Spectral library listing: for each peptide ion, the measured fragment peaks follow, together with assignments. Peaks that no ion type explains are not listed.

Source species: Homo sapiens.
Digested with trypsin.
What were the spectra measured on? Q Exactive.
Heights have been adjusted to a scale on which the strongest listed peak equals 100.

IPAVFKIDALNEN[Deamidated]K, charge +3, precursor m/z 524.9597
<pre>
804.373,100 y_7
917.457,95 y_8
169.097,91 internal-PA
141.102,65 internal-PA-CO
147.113,51 y_1
681.866,51 y_12^2
487.264,48 y_13^3
268.165,46 internal-PAV
276.171,43 internal-FK
689.346,43 y_6
1045.553,42 y_9
262.140,39 y_2
505.225,36 y_4
596.813,36 y_10^2
1192.617,35 y_10
646.347,31 y_11^2
130.086,31 y_1-NH3
523.279,28 y_9^2
183.149,27 a_2
211.144,26 b_2
618.308,24 y_5
730.393,23 y_13^2
415.233,14 internal-PAVF
373.171,11 y_3-H2O
</pre>
Certainty: firm

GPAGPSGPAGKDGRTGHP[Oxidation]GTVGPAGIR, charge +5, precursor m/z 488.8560
<pre>
570.336,100 y_6
155.082,78 b_2
416.261,55 y_4
513.315,55 y_5
257.161,48 y_5^2
345.224,36 y_3
226.119,33 b_3
669.404,25 y_7
688.025,25 y_22^3 isotope
687.692,18 y_22^3
782.404,16 y_16^2
175.119,16 y_1
658.679,15 y_21^3
171.076,15 internal-P[Oxidation]G
470.763,14 y_10^2
283.140,14 b_4
770.453,12 y_8
141.102,11 internal-PA-CO
639.673,11 y_20^3
242.114,11 internal-GPS
673.831,11 b_16-NH3^2
272.124,10 internal-P[Oxidation]GT
827.474,9 y_9
208.108,9 b_3-H2O
157.097,9 internal-VG
224.103,9 internal-GPS-H2O
254.113,9 internal-P[Oxidation]GT-H2O
169.097,9 internal-PA
724.888,8 y_15^2
</pre>
Certainty: good

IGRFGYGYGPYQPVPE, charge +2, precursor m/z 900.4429
<pre>
245.113,100 y_2
1527.772,40 a_14
1359.646,32 b_12
1555.768,23 b_14
971.472,16 b_9
1331.651,15 a_12
914.450,11 b_8
169.133,10 internal-PV-CO
1231.589,10 b_11
136.076,10 imm. Y
389.182,6 internal-PYQ
1203.594,6 a_11
680.327,5 b_12^2
886.456,5 a_8
197.128,5 internal-PV
446.202,4 internal-GPYQ
694.367,4 b_6
728.853,4 b_13^2
751.389,3 b_7
325.187,3 internal-QPV
233.128,3 internal-PY-CO
261.123,3 internal-PY
227.102,3 y_2-H2O
155.081,3 internal-GP
441.235,3 y_4
318.145,2 internal-YGP
226.119,2 internal-QP
534.765,2 b_10^2
616.299,2 b_11^2
</pre>
Certainty: firm

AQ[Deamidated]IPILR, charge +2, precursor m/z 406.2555
<pre>
498.339,100 y_4
201.087,40 b_2
173.092,29 a_2
175.119,23 y_1
611.422,21 y_5
249.673,15 y_4^2
183.149,9 internal-IP-CO
288.202,7 y_2
211.144,7 internal-IP
481.310,6 y_4-NH3
401.287,5 y_3
271.176,5 y_2-NH3
199.180,5 internal-IL-CO
158.092,3 y_1-NH3
324.228,3 internal-IPI
227.174,2 internal-IL
740.465,2 y_6
480.328,2 y_4-H2O
</pre>
Certainty: firm

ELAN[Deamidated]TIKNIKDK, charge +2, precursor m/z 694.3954
<pre>
215.139,100 a_2
685.388,74 prec-H2O^2
262.139,54 y_2
147.113,46 y_1
1145.652,43 y_10
745.457,39 y_6
243.134,36 b_2
573.330,35 y_10^2
130.086,34 y_1-NH3
1074.614,30 y_9
959.586,24 y_8
617.362,23 y_5
512.234,22 b_5-H2O
858.544,20 y_7
999.555,17 b_9 isotope
390.233,17 y_3
187.071,16 internal-AN[Deamidated]
998.549,14 b_9
867.460,13 b_8-H2O
480.297,12 y_8^2
</pre>
Certainty: firm